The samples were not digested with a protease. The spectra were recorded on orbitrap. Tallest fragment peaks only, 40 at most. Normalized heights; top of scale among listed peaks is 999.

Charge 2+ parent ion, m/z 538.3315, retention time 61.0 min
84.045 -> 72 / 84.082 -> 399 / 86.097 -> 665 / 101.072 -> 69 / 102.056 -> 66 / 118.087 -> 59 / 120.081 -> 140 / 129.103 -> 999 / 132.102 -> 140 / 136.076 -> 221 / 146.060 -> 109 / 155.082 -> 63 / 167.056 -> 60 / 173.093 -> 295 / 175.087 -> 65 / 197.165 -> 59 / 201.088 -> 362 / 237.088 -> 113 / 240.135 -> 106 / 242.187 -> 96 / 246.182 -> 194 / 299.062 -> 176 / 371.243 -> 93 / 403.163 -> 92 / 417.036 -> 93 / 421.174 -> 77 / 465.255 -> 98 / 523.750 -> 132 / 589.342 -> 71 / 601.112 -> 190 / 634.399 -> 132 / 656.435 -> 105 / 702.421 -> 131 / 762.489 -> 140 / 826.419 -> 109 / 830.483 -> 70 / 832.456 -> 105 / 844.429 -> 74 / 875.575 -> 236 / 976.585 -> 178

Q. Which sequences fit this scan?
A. {"AELKFLQKV": 0.99}

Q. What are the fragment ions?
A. Imm-E-18 at 84.045 | Imm-K-17 at 84.082 | Imm-L/I at 86.097 | Imm-Q at 101.072 | Imm-E at 102.056 | y1 at 118.087 | Imm-F at 120.081 | a2 at 173.093 | b2 at 201.088 | y2 at 246.182 | b5 at 589.342 | y5 at 634.399 | b6 at 702.421 | y6 at 762.489 | b7 at 830.483 | y7 at 875.575

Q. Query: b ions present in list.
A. b2, b5, b6 and b7.

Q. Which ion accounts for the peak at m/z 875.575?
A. Ion: y7. m/z: 875.575. Corresponds to the last 7 residues (LKFLQKV), charge 1+.